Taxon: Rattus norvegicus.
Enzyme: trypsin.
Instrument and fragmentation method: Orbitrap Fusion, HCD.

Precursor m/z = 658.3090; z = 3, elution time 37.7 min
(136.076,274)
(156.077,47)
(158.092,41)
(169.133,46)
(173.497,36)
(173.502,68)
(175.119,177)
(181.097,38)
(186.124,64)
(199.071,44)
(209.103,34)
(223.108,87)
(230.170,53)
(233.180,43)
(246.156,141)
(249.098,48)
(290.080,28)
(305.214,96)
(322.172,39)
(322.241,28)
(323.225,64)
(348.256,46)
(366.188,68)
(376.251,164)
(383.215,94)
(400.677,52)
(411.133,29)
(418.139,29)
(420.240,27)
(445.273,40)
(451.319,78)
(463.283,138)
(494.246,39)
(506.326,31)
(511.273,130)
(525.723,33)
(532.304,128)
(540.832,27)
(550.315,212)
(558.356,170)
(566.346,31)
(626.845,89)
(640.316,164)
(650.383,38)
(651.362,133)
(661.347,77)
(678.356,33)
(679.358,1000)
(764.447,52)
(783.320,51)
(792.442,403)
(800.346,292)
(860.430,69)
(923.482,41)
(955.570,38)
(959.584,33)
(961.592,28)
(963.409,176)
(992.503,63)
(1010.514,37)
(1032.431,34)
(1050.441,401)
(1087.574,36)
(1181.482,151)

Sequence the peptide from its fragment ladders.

For precursor m/z 658.3090 and charge 3+: neutral mass 1971.905 Da.

The y-ion series, read from the C-terminus, with a start of 19.018 (water plus a proton):
y1 175.119: +156.101 = R
y2 246.156: +71.037 = A
y3 383.215: +137.059 = H
y4 511.273: +128.058 = Q
y5 640.316: +129.043 = E
y6 800.346: +160.030 = C(+57.02)
y7 963.409: +163.063 = Y
y8 1050.441: +87.032 = S
y9 1181.482: +131.041 = M
Step from the last y ion to MH+: 791.43 = an unread stretch

We read the b series from the N-terminus, starting from a proton (1.007):
b1 376.251: +375.244 = A with the terminal +304.21
b2 463.283: +87.032 = S
b3 550.315: +87.032 = S
b4 679.358: +129.043 = E
b5 792.442: +113.084 = L/I
b6 923.482: +131.040 = M
b7 1010.514: +87.032 = S

The peptide [+304.2071]-ASSELMSYC[+57.0215]EQHAR is the match, with a theoretical mass of 1971.910 Da. The steps do not tell L from I, so the letters chosen there are not shown by the ladders.

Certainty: 0.99
What each peak is: 175.119 (y1), 246.156 (y2), 383.215 (y3), 511.273 (y4), 640.316 (y5), 800.346 (y6), 400.677 (y6++), 963.409 (y7), 1050.441 (y8), 525.723 (y8++), 1181.482 (y9), 376.251 (b1), 463.283 (b2), 550.315 (b3), 679.358 (b4), 792.442 (b5), 923.482 (b6), 1010.514 (b7), 158.092 (y1-NH3), 366.188 (y3-NH3), 494.246 (y4-NH3), 783.320 (y6-NH3), 1032.431 (y8-H2O), 445.273 (b2-H2O), 532.304 (b3-H2O), 661.347 (b4-H2O), 992.503 (b7-H2O), 348.256 (a1), 651.362 (a4), 764.447 (a5), 209.103 (int(HA)), 290.080 (int(C[+57.0215]E)), 411.133 (int(SYC[+57.0215])), 418.139 (int(C[+57.0215]EQ)), 136.076 (immonium Y), 305.214 (intact tag)